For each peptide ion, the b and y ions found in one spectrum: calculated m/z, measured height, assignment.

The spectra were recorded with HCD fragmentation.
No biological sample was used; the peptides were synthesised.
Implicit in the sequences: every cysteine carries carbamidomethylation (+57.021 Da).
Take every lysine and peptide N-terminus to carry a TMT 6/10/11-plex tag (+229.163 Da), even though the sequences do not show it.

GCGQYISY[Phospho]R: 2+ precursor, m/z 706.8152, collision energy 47
175.119	92	y1
287.192	28	b1
418.149	13	y2
447.222	28	b2
504.244	39	b3
505.181	19	y3
618.265	12	y4
632.302	100	b4
781.328	7	y5
795.366	29	b5
966.408	3	y7

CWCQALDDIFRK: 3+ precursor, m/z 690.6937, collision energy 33
376.276	22	y1
390.201	11	b1
396.768	89	y4^2
454.282	100	y5^2
747.900	11	y10^2
840.940	22	y11^2
1163.518	22	b7
1278.544	22	b8

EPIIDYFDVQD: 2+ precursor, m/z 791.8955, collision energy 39
134.045	9	y1
262.103	15	y2
359.213	43	b1
361.172	1	y3
456.266	10	b2
569.350	49	b3
682.434	26	b4
797.461	100	b5
960.524	24	b6
1107.592	4	b7
1222.619	30	b8
1321.688	1	b9

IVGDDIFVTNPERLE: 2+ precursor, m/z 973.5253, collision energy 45
148.060	3	y1
261.145	6	y2
343.254	100	b1
417.246	34	y3
442.323	26	b2
479.254	14	y8^2
499.344	7	b3
546.288	2	y4
614.371	25	b4
643.341	26	y5
729.398	99	b5
757.384	6	y6
842.482	37	b6
858.432	5	y7
957.500	6	y8
989.551	18	b7
1088.619	6	b8
1104.568	4	y9
1217.652	15	y10
1332.679	7	y11
1504.728	2	y13
1603.796	1	y14

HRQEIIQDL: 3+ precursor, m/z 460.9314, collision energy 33
132.102	29	y1
247.129	23	y2
326.198	2	b3^2
367.229	1	b1
390.719	56	b4^2
447.261	81	b5^2
503.803	67	b6^2
523.330	1	b2
567.833	53	b7^2
625.346	100	b8^2
780.431	2	b4
893.515	5	b5
1006.600	3	b6